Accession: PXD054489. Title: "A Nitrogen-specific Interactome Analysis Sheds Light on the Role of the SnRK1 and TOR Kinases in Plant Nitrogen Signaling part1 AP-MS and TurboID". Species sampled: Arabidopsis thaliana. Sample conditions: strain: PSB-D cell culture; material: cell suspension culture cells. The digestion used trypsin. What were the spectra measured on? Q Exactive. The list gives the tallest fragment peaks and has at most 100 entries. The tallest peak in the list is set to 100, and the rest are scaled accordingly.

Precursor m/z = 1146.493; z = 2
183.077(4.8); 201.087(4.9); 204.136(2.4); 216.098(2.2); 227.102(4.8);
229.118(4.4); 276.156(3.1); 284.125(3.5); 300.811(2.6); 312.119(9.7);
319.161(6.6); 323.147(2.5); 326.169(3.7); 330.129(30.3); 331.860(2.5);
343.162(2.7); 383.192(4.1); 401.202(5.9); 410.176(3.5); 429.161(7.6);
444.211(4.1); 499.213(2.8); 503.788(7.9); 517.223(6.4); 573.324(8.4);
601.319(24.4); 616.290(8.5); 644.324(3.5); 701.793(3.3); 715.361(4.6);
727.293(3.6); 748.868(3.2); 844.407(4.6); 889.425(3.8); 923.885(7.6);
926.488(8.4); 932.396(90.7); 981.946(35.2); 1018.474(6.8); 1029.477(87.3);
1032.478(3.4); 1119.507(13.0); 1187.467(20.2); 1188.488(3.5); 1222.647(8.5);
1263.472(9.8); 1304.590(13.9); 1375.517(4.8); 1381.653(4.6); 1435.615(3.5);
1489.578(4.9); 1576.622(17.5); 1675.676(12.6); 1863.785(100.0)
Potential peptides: {"EAEVPESDMGQTSSNEPEVEK": "very high"}
Elemental formula: C92H146N24O42S | Theoretical neutral mass: 2290.9747 Da | Cleavages seen: 10 of 20 | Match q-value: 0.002 | From protein: (thale cress) hypothetical protein (AT9943_LOCUS1048, A0A5S9U0W1) | Residues: 199-219 | Measured neutral mass: 2290.971 Da | Order taken from the database: E1-A2, P5-D8, G10-Q11, N15-E16, P17-V19, E20-K21
Peak assignments: b2-18 (183.077), b2 (201.087), PE internal (227.102), EV internal (229.118), y2 (276.156), b3-18 (312.119), EVP internal (326.169), b3 (330.129), PESD internal (429.161), y5 (601.319), y7 (844.407), y17-17^2+ (923.885), y17^2+ (932.396), y18^2+ (981.946), y9 (1018.474), y10 (1119.507), y12 (1304.590), y13 (1435.615), y17 (1863.785)